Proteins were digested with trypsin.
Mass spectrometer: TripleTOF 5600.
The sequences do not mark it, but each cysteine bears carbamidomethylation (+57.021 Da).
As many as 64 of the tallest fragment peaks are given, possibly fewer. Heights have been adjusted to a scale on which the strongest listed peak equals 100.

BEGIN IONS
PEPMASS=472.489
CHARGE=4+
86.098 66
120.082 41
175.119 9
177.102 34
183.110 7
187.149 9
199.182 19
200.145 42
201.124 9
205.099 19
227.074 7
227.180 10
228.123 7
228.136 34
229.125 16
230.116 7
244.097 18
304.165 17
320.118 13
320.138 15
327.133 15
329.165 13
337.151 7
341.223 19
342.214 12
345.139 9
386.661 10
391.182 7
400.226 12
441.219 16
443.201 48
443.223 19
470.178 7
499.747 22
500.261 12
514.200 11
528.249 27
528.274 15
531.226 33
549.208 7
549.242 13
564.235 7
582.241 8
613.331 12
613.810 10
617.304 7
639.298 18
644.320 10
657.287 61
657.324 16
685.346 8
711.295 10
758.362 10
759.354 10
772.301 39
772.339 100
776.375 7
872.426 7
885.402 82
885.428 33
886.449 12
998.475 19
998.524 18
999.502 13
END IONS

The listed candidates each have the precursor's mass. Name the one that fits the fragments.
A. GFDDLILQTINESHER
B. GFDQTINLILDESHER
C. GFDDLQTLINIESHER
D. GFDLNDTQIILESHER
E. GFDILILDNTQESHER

GFDQTINLILDESHER, candidate B.

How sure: 99%
Peak assignments: {"86.10": "immonium L/I", "120.08": "immonium F", "175.12": "y1", "177.10": "a2", "205.10": "b2", "304.17": "y2", "345.14": "internal-DQT", "386.66": "y6++", "441.22": "y3", "443.20": "y7++", "499.75": "y8++", "528.25": "y4", "531.23": "b5-H2O", "657.29": "y5", "872.43": "b8-NH3", "885.40": "y7", "998.48": "y8"}